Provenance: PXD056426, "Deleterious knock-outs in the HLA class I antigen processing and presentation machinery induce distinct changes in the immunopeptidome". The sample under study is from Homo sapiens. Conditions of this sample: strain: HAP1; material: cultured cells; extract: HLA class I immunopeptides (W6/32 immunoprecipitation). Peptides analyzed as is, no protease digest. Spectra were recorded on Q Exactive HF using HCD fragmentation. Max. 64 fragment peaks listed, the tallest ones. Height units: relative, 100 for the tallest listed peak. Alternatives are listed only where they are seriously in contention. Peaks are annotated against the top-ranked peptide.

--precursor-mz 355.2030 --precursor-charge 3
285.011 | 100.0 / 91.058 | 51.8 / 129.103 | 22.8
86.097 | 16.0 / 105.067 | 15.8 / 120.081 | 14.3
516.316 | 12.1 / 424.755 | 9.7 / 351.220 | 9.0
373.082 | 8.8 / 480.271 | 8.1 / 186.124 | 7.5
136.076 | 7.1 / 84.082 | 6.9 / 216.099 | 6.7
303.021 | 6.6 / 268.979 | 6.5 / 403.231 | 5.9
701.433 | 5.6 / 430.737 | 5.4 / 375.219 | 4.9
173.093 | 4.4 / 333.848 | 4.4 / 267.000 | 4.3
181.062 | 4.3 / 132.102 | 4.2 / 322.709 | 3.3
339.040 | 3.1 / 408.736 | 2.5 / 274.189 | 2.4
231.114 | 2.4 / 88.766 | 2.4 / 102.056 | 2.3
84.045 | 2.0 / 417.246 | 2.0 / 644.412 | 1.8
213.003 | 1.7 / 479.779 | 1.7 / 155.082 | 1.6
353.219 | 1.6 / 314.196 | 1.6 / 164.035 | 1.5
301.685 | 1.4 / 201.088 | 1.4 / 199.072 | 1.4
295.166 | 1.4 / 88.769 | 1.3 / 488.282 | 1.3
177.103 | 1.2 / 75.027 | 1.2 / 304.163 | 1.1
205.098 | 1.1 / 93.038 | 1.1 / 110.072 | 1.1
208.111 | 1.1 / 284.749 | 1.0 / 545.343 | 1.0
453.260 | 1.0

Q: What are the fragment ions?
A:
274.19,y(2)
403.23,y(3)
516.32,y(4)
644.41,y(5)
322.71,y(5)(2+)
701.43,y(6)
351.22,y(6)(2+)
424.76,y(7)(2+)
216.10,b(2)
314.20,y(5)-NH3(2+)
479.78,y(8)-H2O(2+)
480.27,y(8)-NH3(2+)
199.07,b(2)-NH3
84.05,imm(E-H2O)
84.08,imm(K-NH3)
86.10,imm(L/I)
102.06,imm(E)
120.08,imm(F)

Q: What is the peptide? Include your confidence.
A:
* SQFGKLERV | firm